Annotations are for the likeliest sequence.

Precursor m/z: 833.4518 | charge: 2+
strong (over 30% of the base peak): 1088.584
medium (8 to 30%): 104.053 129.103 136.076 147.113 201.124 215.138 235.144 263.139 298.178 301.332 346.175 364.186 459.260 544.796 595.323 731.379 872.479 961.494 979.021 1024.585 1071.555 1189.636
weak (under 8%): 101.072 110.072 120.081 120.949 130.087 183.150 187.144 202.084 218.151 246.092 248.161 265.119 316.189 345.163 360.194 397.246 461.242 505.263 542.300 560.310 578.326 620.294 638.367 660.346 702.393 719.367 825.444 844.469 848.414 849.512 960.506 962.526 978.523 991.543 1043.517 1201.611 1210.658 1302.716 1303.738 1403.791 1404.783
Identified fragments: {"147.113": "y1", "660.346": "y5", "731.379": "y6", "844.469": "y7", "991.543": "y8", "1088.584": "y9", "544.796": "y9 2+", "1189.636": "y10", "595.323": "y10 2+", "1302.716": "y11", "1403.791": "y12", "702.393": "y12 2+", "263.139": "b2", "364.186": "b3", "578.326": "b5", "129.103": "y1-H2O", "130.087": "y1-NH3", "1071.555": "y9-NH3", "346.175": "b3-H2O", "459.260": "b4-H2O", "560.310": "b5-H2O", "235.144": "a2", "187.144": "internal TL-CO", "215.138": "internal TL", "265.119": "internal YT", "298.178": "internal TLT-H2O", "316.189": "internal TLT", "120.081": "immonium F", "136.076": "immonium Y", "1404.783": "y12 13C"}
Peptide: VYTLTPFLANNREK
ID confidence: 99%
Modifications: none
Error: +0.3 ppm
Matched intensity: 64%
Bond coverage: 9 of 13
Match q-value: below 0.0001
From protein: Beta-arrestin-1 (Arrb1, Q8BWG8)
Taxon: Mus musculus

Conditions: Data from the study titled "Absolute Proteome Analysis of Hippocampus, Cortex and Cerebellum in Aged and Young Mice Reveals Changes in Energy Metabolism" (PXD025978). The sample was prepared from Mus musculus. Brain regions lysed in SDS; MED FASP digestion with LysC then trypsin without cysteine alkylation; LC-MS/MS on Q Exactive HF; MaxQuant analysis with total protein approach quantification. Recorded for this sample: strain: C57BL/10J; extract: SDS lysate, MED FASP LysC and trypsin digest. Proteolytic enzyme: trypsin. Tandem mass spectra were obtained on Q Exactive HF by means of HCD fragmentation.